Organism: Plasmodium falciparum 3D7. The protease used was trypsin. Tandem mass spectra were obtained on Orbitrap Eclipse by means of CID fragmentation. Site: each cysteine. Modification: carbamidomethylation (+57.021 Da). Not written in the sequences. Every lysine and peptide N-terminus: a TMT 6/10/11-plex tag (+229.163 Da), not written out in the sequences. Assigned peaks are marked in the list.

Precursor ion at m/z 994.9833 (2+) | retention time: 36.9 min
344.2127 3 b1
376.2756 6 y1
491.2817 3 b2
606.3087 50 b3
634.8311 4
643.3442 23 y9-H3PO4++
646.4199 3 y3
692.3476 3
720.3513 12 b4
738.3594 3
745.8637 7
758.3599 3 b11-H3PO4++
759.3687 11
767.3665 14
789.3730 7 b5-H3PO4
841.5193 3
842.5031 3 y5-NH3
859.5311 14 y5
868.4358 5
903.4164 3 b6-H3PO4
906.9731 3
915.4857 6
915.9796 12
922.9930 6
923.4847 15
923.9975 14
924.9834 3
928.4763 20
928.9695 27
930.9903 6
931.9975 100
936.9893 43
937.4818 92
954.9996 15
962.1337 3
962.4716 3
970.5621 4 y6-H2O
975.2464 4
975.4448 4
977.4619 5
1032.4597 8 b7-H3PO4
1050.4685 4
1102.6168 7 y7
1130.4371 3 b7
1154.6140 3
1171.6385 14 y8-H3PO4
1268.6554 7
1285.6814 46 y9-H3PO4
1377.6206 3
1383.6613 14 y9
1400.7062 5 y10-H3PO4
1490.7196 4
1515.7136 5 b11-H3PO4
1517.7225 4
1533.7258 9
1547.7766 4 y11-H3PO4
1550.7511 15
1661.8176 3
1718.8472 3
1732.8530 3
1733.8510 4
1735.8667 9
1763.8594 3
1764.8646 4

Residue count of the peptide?
It has 12 residues.

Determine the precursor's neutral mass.
Taking the proton mass 1.00728 off the m/z and then multiplying by 2 gives 1987.952 Da.

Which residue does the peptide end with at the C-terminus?
K, lysine.

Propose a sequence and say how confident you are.
* NFDNS[+79.9663]NENVNRK: confident

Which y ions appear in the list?
y1, y3, y5, y7 and y9.

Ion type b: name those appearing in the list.
b1, b2, b3, b4 and b7.

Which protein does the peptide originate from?
Uncharacterized protein (PF3D7_0625200, C6KT88), residues 88 to 99.

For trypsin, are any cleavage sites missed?
Missed after R11; count 1.